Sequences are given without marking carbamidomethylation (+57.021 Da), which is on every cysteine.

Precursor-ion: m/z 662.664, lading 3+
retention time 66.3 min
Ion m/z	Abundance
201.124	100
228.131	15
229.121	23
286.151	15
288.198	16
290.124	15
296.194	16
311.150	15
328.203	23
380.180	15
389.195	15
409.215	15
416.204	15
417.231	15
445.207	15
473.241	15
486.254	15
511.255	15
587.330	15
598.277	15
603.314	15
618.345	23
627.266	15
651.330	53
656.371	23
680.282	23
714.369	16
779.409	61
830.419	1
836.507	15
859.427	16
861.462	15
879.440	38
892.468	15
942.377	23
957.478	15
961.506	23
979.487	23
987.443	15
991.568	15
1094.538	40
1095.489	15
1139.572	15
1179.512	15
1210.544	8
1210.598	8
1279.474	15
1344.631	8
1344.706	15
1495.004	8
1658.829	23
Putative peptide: DLVNAEHIDSLQSFEIR
ID confidence: 80%
Precursor neutral mass: 1984.970 Da
Identified fragments: 201.12 -> a2; 229.12 -> b2; 288.20 -> y2; 779.41 -> y6; 879.44 -> y15++; 892.47 -> b8; 961.51 -> y8-H2O; 1094.54 -> y9; 1344.71 -> y11; 1658.83 -> y14

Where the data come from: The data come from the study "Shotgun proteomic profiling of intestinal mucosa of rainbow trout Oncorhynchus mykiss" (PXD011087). The sample was sourced from Oncorhynchus mykiss. Sample details: material: posterior intestinal mucosa; treatment: Yersinia ruckeri biotype 1 (CSF007-82) bath exposure; time: 3 days post exposure; extract: FASP tryptic digest. Digestion of the proteins employed trypsin. Data acquired on TripleTOF 5600.